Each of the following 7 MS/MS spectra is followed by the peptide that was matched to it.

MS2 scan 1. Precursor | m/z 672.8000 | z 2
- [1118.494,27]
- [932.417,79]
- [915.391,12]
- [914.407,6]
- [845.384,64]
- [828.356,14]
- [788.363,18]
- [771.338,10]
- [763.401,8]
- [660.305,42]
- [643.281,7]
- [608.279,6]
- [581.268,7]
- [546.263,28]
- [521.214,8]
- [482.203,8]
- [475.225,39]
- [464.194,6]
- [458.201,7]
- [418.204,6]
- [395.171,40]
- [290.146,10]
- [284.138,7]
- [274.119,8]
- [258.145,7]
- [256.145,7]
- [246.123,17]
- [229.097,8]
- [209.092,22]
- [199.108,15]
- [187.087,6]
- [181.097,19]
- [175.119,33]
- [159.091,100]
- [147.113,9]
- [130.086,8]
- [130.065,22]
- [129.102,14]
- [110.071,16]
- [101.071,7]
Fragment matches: 175.12 y1 +R; 290.15 y2 +D; 418.20 y3 +Q; 475.23 y4 +G; 546.26 y5 +A; 660.31 y6 +N; 788.36 y7 +Q; 845.38 y8 +G; 932.42 y9 +S; 1118.49 y10 +W; 608.28 y11^2+ +P; 458.20 y4-17; 643.28 y6-17; 771.34 y7-17; 828.36 y8-17; 914.41 y9-18; 915.39 y9-17; 209.09 b2-18; 395.17 b3-18; 482.20 b4-18; 199.11 a2; 246.12 int WS-28; 256.15 int PW-28; 274.12 int WS; 284.14 int PW; 101.07 immonium Q; 159.09 immonium W
Assignment: EPWSGQNAGQDR
Certainty: high, 99%
Mass error: +0.0 ppm

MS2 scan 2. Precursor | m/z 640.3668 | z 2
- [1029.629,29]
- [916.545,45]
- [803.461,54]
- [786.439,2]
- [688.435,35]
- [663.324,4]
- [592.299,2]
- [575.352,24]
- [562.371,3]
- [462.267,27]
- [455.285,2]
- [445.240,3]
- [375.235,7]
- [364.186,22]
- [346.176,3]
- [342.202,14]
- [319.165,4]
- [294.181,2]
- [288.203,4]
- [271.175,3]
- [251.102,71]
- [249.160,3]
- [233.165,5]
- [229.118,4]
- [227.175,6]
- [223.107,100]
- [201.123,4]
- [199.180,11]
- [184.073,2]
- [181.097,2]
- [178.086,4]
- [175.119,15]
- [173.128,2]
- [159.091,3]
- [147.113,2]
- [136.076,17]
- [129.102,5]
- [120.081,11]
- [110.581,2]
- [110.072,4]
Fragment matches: 175.12 y1 +R; 288.20 y2 +I; 375.24 y3 +S; 462.27 y4 +S; 575.35 y5 +L; 688.44 y6 +L; 803.46 y7 +D; 916.55 y8 +L; 1029.63 y9 +L; 251.10 b2 +SY; 364.19 b3 +L; 592.30 b5 +LD; 271.18 y2-17; 445.24 y4-17; 786.44 y7-17; 346.18 b3-18; 223.11 a2; 173.13 int LS-28; 199.18 int LL-28; 201.12 int LS; 227.18 int LL; 229.12 int LD; 342.20 int LLD; 455.29 int LLDL; 136.08 immonium Y
Assignment: SYLLDLLSSIR
Certainty: high, 99%
Mass error: +0.5 ppm

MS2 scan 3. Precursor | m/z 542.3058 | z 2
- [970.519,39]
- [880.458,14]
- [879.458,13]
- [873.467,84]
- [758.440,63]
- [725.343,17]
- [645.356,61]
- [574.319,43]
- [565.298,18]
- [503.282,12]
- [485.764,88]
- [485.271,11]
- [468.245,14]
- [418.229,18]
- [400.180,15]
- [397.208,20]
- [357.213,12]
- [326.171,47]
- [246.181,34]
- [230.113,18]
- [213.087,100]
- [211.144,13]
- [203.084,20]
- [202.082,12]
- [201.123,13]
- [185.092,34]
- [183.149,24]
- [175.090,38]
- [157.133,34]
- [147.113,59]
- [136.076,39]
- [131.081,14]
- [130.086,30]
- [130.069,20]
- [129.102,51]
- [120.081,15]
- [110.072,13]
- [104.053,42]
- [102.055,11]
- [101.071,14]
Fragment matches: 147.11 y1 +K; 246.18 y2 +V; 503.28 y4 +QE; 574.32 y5 +A; 645.36 y6 +A; 758.44 y7 +L; 873.47 y8 +D; 970.52 y9 +P; 485.76 y9^2+; 211.14 b2 +IP; 326.17 b3 +D; 129.10 y1-18; 130.09 y1-17; 357.21 y3-18; 485.27 y4-18; 183.15 a2; 185.09 int PD-28; 213.09 int PD; 397.21 int PDLA; 400.18 int AAQE; 468.25 int PDLAA; 101.07 immonium Q; 102.06 immonium E
Assignment: IPDLAAQEVK
Certainty: high, 99%
Mass error: -0.1 ppm

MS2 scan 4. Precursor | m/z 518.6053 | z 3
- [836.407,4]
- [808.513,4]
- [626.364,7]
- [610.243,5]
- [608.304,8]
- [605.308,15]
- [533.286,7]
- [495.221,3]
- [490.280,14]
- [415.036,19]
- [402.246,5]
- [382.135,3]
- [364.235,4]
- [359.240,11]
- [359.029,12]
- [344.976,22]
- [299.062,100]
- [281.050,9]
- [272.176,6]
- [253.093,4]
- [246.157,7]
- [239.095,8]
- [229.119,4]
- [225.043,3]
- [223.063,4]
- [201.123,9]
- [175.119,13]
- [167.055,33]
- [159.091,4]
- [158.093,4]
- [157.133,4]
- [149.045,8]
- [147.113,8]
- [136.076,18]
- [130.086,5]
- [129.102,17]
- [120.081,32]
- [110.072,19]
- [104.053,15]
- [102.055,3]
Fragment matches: 175.12 y1 +R; 246.16 y2 +A; 359.24 y3 +L; 490.28 y4 +M; 605.31 y5 +D; 364.24 b3 +ILH; 608.30 b5 +DE; 158.09 y1-17; 382.14 int HDE; 495.22 int LHDE; 102.06 immonium E; 104.05 immonium M; 110.07 immonium H
Assignment: ILHDEIDLDMLAR
Certainty: high, 99%
Mass error: +1.4 ppm

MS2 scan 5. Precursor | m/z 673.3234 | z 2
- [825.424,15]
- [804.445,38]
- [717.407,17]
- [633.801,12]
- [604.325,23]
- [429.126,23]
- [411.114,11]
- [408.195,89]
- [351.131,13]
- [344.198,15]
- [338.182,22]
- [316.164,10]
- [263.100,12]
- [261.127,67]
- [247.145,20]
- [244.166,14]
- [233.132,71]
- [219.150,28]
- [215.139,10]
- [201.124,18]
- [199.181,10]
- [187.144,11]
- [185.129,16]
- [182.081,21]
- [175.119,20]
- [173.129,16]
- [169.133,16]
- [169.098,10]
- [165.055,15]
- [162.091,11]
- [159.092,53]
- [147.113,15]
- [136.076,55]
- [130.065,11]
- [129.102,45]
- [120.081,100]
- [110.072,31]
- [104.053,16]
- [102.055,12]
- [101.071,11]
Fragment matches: 175.12 y1 +R; 604.33 y5; 717.41 y6 +L; 804.45 y7 +S; 429.13 b4; 411.11 b4-18; 101.07 immonium Q; 104.05 immonium M
Assignment: [Gln->pyro-Glu]-QDSDLSLANLMR
Certainty: fairly high, 90%
Mass error: -1.6 ppm

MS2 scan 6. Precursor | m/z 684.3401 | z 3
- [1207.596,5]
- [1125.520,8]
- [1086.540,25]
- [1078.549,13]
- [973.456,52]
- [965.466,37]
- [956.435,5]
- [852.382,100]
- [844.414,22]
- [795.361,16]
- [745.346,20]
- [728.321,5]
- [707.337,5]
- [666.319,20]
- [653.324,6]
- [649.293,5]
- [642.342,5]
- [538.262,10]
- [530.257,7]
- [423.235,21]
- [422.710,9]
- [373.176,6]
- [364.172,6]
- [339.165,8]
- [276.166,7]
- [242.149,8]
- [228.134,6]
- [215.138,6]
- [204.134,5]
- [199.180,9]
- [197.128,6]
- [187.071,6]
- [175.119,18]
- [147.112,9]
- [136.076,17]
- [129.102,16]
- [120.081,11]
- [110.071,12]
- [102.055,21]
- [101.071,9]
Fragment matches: 175.12 y1 +R; 276.17 y2 +T; 423.24 y3 +F; 538.26 y4 +D; 666.32 y5 +Q; 795.36 y6 +E; 852.38 y7 +G; 965.47 y8 +I; 1078.55 y9 +I; 1207.60 y10 +E; 530.26 b5; 745.35 b7 +TN; 373.18 b7^2+; 844.41 b8 +V; 422.71 b8^2+; 973.46 b9 +E; 1086.54 b10 +I; 649.29 y5-17; 728.32 b7-17; 364.17 b7-18^2+; 956.44 b9-17; 187.07 int GE; 101.07 immonium Q; 102.06 immonium E; 120.08 immonium F
Assignment: KGESQTNVEIIGEQDFTR
Certainty: high, 99%
Mass error: +0.9 ppm

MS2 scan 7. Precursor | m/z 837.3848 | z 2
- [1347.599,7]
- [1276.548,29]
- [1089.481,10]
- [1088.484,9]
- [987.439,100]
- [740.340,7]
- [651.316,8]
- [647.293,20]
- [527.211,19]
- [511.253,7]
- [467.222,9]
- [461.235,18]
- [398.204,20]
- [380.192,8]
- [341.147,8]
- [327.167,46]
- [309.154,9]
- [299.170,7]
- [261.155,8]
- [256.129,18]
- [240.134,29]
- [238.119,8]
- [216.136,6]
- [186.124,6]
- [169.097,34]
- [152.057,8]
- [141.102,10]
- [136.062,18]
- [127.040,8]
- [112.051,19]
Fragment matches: 261.16 y2 +NK; 461.24 y4 +AE; 647.29 y6 +AD; 987.44 y10; 1088.48 y11 +T; 1276.55 y13 +ST; 1347.60 y14 +A; 256.13 b3 +ASP; 327.17 b4 +A; 398.20 b5 +A; 238.12 b3-18; 309.15 b4-18; 380.19 b5-18; 467.22 b6-18; 299.17 a4; 141.10 int PA-28; 169.10 int PA; 240.13 int PAA; 341.15 int PGAD; 527.21 int PGADAD; 1089.48 y11 iso1
Assignment: ASPAASTTPGADADAENK
Certainty: fairly high, 85%
Alternative assignments: other (very low, 15%)
Mass error: +0.6 ppm

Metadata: Biological source: Drosophila melanogaster. Proteins were subjected to digestion with trypsin. Instrument: Q Exactive, HCD.